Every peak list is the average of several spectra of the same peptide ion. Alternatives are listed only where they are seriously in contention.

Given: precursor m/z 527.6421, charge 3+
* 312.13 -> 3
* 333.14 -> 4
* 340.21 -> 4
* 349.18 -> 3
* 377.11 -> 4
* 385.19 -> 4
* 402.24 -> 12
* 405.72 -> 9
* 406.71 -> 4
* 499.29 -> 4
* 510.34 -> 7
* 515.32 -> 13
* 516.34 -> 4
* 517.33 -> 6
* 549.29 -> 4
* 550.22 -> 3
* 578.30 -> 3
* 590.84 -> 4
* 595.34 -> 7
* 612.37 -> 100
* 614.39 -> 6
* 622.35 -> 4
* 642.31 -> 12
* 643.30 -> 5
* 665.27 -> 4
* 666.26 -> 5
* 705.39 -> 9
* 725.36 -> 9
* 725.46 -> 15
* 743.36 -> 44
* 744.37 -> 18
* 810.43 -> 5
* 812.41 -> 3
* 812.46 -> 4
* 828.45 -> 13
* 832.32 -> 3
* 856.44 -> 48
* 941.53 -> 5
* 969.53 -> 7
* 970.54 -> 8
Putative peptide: REQIDTLLPLINR (prob. 99%)
Calculated monoisotopic mass: 1579.9046 Da | Share of listed intensity explained: 73% | Residues whose order the peaks leave open: R1-D5, I11-R13
Identified fragments: 402.24: y3, 515.32: y4, 595.34: y5-17, 612.37: y5, 642.31: b5, 643.30: b5 isotope, 725.36: b6-18, 725.46: y6, 743.36: b6, 744.37: b6 isotope, 828.45: a7, 856.44: b7, 941.53: a8, 969.53: b8, 970.54: b8 isotope

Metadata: Sampled organism(s): Zea mays. The data were collected using CID fragmentation.